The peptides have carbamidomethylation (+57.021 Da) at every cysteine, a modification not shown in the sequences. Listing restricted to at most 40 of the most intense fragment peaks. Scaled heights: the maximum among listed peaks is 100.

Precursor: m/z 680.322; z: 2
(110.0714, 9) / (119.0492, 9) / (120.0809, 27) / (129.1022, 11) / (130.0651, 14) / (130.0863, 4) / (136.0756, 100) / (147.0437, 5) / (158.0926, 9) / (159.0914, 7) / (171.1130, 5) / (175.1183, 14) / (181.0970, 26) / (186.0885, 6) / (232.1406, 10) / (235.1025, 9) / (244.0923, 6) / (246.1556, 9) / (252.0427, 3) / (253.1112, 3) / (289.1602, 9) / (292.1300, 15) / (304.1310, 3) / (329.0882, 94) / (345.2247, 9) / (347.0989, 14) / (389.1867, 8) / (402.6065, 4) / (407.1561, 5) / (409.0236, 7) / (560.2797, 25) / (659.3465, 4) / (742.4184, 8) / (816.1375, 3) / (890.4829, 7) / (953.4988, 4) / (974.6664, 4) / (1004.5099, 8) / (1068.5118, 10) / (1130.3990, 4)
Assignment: YQDFGSM(ox)AVIGR
Confidence in the match: highly likely
PTMs: oxidation on M7; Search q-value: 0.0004; Measured neutral mass: 1358.629 Da; Residues whose order the peaks leave open: Y1-Q2, F4-V9
Peak identities:
(110.0714, 9) (none) / (119.0492, 9) (none) / (120.0809, 27) (Imm-F) / (129.1022, 11) (none) / (130.0651, 14) (none) / (130.0863, 4) (none) / (136.0756, 100) (Imm-Y) / (147.0437, 5) (none) / (158.0926, 9) (y1-NH3) / (159.0914, 7) (none) / (171.1130, 5) (none) / (175.1183, 14) (y1) / (181.0970, 26) (none) / (186.0885, 6) (none) / (232.1406, 10) (y2) / (235.1025, 9) (none) / (244.0923, 6) (none) / (246.1556, 9) (none) / (252.0427, 3) (none) / (253.1112, 3) (none) / (289.1602, 9) (none) / (292.1300, 15) (b2) / (304.1310, 3) (none) / (329.0882, 94) (none) / (345.2247, 9) (y3) / (347.0989, 14) (none) / (389.1867, 8) (none) / (402.6065, 4) (none) / (407.1561, 5) (b3) / (409.0236, 7) (none) / (560.2797, 25) (none) / (659.3465, 4) (none) / (742.4184, 8) (y8-CH4SO) / (816.1375, 3) (none) / (890.4829, 7) (none) / (953.4988, 4) (y9) / (974.6664, 4) (none) / (1004.5099, 8) (y10-CH4SO) / (1068.5118, 10) (y10) / (1130.3990, 4) (none)

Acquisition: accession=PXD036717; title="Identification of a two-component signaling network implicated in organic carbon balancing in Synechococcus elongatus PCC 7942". The material is from Synechococcus elongatus PCC 7942 = FACHB-805. Peptides were generated by digestion with trypsin. The data come from Q Exactive. Processing: isotope clusters collapsed and converted to charge 1; other peaks left as measured.